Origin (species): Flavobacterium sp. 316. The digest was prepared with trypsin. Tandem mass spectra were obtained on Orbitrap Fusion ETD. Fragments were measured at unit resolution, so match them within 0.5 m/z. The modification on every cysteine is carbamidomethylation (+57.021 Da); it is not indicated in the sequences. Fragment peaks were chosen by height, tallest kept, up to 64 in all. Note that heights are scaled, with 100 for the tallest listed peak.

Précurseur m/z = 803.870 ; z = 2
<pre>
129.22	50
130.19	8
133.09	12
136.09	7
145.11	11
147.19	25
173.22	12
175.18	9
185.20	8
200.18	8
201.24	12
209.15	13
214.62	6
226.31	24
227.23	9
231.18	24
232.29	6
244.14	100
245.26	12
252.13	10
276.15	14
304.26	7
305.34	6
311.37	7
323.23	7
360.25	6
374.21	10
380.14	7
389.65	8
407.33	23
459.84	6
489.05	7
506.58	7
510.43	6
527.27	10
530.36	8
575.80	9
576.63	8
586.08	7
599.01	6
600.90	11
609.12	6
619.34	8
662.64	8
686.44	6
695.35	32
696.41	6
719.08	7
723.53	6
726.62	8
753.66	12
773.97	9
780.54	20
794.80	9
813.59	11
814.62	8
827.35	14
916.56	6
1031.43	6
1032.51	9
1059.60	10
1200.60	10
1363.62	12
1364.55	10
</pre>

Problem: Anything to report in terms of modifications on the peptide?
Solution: None to report.

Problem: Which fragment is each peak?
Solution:
- 147.19: y(1)
- 244.14: y(2)
- 407.33: y(3)
- 780.54: y(6)
- 1031.43: y(8)
- 753.66: y(12)^2+
- 173.22: b(2)
- 827.35: b(7)
- 527.27: b(9)^2+
- 1200.60: b(10)
- 600.90: b(10)^2+
- 1363.62: b(11)
- 129.22: y(1)-H2O
- 226.31: y(2)-H2O
- 695.35: b(6)-H2O
- 145.11: a(2)
- 794.80: precursor-H2O^2+
- 136.09: imm Y
- 1364.55: b(11) isotope

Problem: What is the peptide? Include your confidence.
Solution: TACDKHNPEFYPK (confident, 99%)

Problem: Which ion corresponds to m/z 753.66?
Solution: Identity of m/z 753.66: y(12)^2+ - the last 12 residues (ACDKHNPEFYPK), charge 2+.

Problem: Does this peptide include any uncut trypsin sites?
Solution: Yes: after K5 (1 in all).

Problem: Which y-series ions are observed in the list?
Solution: y1, y2, y3, y6, y8 and y12.

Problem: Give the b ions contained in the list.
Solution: b2, b7, b9, b10 and b11.